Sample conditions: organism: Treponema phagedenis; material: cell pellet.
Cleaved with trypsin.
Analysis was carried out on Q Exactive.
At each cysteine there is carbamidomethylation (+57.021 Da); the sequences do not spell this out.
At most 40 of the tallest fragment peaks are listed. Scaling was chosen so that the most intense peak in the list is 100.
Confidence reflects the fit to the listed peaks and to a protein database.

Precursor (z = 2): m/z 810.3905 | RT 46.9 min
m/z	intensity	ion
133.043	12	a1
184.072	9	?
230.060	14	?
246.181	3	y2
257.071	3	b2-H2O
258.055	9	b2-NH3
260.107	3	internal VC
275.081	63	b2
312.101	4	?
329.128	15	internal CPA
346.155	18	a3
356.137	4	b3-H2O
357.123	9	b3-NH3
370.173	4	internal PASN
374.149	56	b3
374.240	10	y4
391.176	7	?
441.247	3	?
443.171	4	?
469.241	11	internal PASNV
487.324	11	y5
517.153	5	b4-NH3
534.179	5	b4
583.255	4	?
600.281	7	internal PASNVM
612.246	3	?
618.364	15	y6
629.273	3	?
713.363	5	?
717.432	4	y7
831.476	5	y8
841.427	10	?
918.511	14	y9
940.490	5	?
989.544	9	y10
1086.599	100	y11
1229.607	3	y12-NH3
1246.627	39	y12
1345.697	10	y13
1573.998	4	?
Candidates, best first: {"CNVCPASNVMLGAVK": "99%"}
Mods: only the fixed ones | Calculated monoisotopic mass: 1618.7630 Da | Explained intensity: 86% | Bonds covered: 11 of 14 | Observed mass: 1618.766 Da | Order not shown by the fragments: C1-N2, G12-A13, V14-K15